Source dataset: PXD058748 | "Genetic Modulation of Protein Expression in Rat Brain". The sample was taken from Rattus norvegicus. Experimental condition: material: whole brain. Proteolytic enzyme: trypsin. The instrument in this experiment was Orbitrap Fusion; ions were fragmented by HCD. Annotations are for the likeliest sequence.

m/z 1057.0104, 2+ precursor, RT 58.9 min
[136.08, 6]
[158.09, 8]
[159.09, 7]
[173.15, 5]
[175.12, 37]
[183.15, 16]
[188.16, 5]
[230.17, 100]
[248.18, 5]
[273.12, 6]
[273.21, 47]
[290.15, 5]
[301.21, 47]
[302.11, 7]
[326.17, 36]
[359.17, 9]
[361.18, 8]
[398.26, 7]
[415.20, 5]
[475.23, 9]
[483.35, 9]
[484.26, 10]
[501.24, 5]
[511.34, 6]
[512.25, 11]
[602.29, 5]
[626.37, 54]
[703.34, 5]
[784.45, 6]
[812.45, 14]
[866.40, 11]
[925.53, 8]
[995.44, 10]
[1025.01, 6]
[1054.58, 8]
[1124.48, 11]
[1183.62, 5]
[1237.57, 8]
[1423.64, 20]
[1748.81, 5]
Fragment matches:
- 175.12: y1
- 290.15: y2
- 361.18: y3
- 301.21: b1
- 398.26: b2
- 511.34: b3
- 626.37: b4
- 812.45: b5
- 925.53: b6
- 1054.58: b7
- 1183.62: b8
- 158.09: y1-NH3
- 273.12: y2-NH3
- 501.24: y5-CH4SO
- 602.29: y6-CH4SO
- 703.34: y7-CH4SO
- 866.40: y8-CH4SO
- 995.44: y9-CH4SO
- 1124.48: y10-CH4SO
- 1237.57: y11-CH4SO
- 1423.64: y12-CH4SO
- 1748.81: y15-CH4SO
- 273.21: a1
- 483.35: a3
- 784.45: a5
- 1025.01: parent-CH4SO++
- 302.11: int. DW
- 326.17: int. PID
- 415.20: int. IDW
- 512.25: int. PIDW
- 136.08: imm. Y
- 159.09: imm. W
- 230.17: cleaved tag
Putative IDs:
1. (tmt)-APIDWIEEYTTGM(ox)ADR - 99%
PTMs: a TMT 6/10/11-plex tag on the N-terminus and oxidation on M13
Monoisotopic mass: 2112.0037 Da
Explained intensity: 90%
Source protein: Alpha-1,3/1,6-mannosyltransferase ALG2 (Alg2, A6KJG8)
Organism: Rattus norvegicus
Residues the ladder does not order: Y9-M13